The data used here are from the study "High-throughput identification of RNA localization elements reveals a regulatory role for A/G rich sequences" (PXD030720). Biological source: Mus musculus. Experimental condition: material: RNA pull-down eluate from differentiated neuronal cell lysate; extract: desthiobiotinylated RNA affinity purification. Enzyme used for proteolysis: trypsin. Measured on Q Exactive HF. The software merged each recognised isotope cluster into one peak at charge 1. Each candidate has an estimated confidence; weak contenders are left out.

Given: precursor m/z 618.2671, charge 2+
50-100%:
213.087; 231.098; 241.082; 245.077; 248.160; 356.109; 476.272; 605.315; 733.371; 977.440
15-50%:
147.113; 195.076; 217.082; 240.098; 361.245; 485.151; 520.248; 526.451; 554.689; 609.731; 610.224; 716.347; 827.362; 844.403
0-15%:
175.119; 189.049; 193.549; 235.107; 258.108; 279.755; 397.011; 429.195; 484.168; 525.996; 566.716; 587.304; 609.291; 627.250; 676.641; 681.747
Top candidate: EEDEQEDLTK
Match confidence: very strong, 99%
Modifications: none
Molecular formula: C49H78N12O25
Theoretical neutral mass: 1234.5201 Da
Mass error: -0.4 ppm
Explained intensity: 69%
Protein match: SWI/SNF complex subunit SMARCC1 (Smarcc1, P97496)
Protein positions: 359-368
Neutral mass: 1234.520 Da
Stretches of unproven order: D3-E4
Labelled peaks: 147.113 is y1; 248.160 is y2; 361.245 is y3; 476.272 is y4; 605.315 is y5; 733.371 is y6; 977.440 is y8; 587.304 is y5-H2O; 716.347 is y6-NH3; 844.403 is y7-H2O; 241.082 is b2-H2O; 356.109 is b3-H2O; 485.151 is b4-H2O; 231.098 is a2; 217.082 is internal-ED-CO; 240.098 is internal-EQ-H2O; 245.077 is internal-ED; 258.108 is internal-EQ